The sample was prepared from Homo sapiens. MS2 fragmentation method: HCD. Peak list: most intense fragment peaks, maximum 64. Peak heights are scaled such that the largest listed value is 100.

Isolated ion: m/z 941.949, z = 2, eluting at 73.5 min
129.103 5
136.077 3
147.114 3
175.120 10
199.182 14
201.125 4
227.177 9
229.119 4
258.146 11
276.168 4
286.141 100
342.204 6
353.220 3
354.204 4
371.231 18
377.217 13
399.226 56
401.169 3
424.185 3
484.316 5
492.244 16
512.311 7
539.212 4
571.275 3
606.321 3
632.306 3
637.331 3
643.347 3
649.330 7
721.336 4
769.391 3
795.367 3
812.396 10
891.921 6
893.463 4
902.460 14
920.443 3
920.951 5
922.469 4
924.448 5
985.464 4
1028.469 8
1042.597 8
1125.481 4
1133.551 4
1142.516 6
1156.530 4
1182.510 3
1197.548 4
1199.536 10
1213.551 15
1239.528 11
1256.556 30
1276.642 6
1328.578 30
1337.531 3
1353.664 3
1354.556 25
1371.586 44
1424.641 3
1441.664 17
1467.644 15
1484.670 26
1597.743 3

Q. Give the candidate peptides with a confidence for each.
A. GDIIIDGGNSEYR[+0.9840]DTTR 99%

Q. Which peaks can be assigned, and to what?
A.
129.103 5 ?
136.077 3 imm. Y
147.114 3 ?
175.120 10 y1
199.182 14 int. II-CO
201.125 4 int. DI-CO
227.177 9 int. II
229.119 4 int. DI
258.146 11 a3
276.168 4 y2
286.141 100 b3
342.204 6 int. DII
353.220 3 ?
354.204 4 ?
371.231 18 a4
377.217 13 y3
399.226 56 b4
401.169 3 ?
424.185 3 ?
484.316 5 a5
492.244 16 y4
512.311 7 b5
539.212 4 ?
571.275 3 ?
606.321 3 ?
632.306 3 y5-NH3
637.331 3 ?
643.347 3 ?
649.330 7 y5
721.336 4 ?
769.391 3 ?
795.367 3 y6-NH3
812.396 10 y6
891.921 6 ?
893.463 4 ?
902.460 14 ?
920.443 3 ?
920.951 5 ?
922.469 4 ?
924.448 5 b10-H2O
985.464 4 ?
1028.469 8 y8
1042.597 8 ?
1125.481 4 y9-NH3
1133.551 4 ?
1142.516 6 y9
1156.530 4 ?
1182.510 3 y10-NH3
1197.548 4 ?
1199.536 10 y10
1213.551 15 ?
1239.528 11 y11-NH3
1256.556 30 y11
1276.642 6 ?
1328.578 30 ?
1337.531 3 ?
1353.664 3 ?
1354.556 25 y12-NH3
1371.586 44 y12
1424.641 3 ?
1441.664 17 ?
1467.644 15 y13-NH3
1484.670 26 y13
1597.743 3 y14

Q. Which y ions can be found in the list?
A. y1, y2, y3, y4, y5, y6, y8, y9, y10, y11, y12, y13 and y14.

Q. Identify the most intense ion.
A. Peak at m/z 286.141, assigned b3: the first 3 residues (GDI), charge 1+.

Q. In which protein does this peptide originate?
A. 6-phosphogluconate dehydrogenase, decarboxylating (PGD, P52209), residues 95 to 111.

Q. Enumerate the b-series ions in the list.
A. b3, b4 and b5.